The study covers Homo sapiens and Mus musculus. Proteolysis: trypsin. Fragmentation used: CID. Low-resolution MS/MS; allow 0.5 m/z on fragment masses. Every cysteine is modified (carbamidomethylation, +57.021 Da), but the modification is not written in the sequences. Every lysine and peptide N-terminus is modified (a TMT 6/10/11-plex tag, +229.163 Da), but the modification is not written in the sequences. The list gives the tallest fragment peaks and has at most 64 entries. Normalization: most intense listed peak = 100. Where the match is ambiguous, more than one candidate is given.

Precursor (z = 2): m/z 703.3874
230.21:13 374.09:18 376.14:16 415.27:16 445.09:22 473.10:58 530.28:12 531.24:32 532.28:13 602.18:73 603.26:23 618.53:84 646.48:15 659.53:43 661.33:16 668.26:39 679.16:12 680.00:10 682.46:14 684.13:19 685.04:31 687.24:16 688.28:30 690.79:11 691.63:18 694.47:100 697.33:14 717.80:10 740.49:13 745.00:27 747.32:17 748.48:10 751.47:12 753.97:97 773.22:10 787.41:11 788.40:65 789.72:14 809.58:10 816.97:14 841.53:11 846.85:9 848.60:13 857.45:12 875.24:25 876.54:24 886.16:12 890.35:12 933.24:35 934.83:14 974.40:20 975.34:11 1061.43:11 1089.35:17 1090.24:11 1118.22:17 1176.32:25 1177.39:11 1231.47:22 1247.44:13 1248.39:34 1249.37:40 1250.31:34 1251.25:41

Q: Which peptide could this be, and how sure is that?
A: SGVWESVSGLR
Certainty: high, 99%

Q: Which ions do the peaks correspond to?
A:
531.24  y5
618.53  y6
747.32  y7
933.24  y8
1089.35  y10
374.09  b2
473.10  b3
659.53  b4
788.40  b5
875.24  b6
974.40  b7
1061.43  b8
1231.47  b10
857.45  b6-H2O
445.09  a3
694.47  p-H2O++
532.28  y5 isotope
748.48  y7 isotope
975.34  b7 isotope
1090.24  y10 isotope